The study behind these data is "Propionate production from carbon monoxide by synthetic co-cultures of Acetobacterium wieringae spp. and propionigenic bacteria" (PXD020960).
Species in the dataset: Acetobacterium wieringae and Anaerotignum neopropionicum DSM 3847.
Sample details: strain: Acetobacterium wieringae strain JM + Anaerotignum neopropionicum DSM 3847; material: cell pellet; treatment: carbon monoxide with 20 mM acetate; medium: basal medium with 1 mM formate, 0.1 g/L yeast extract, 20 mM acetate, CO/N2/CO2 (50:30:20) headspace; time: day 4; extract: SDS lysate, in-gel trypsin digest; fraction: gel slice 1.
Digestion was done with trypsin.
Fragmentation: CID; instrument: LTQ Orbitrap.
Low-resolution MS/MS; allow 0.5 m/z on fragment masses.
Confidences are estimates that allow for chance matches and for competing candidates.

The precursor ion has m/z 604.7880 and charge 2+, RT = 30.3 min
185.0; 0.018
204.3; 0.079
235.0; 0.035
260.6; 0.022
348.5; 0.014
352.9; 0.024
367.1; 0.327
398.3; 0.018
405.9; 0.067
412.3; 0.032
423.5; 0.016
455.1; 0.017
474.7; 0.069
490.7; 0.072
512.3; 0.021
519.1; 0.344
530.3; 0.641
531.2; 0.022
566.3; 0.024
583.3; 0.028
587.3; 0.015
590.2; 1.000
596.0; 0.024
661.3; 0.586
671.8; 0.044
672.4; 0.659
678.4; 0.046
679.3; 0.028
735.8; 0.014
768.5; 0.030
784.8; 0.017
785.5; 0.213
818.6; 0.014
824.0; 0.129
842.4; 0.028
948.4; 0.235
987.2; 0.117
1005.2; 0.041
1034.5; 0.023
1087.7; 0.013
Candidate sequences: {"EMYLAAYYGK": "confident, 99%"}
Modifications: none; Elemental formula: C57H81N11O16S; Mass error: +2.6 ppm; Share of listed intensity explained: 86%; Backbone bonds with an ion: 6 of 9; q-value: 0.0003; Source protein: Aldehyde-alcohol dehydrogenase (adhE, A0A136WFY6); Position in protein: 871-880; Species: Anaerotignum neopropionicum; Precursor neutral mass: 1207.561 Da
Fragment ions: y2 204.3, y3 367.1, y8²⁺ 474.7, y4-H2O 512.3, b4-H2O 519.1, y4 530.3, y4 M+1 531.2, y5-H2O 583.3, b5-H2O 590.2, prec-H2O²⁺ 596.0, b6-H2O 661.3, y6 672.4, y7-NH3 768.5, y7 785.5, b7 842.4, y8 948.4, b8-H2O 987.2, a9 1034.5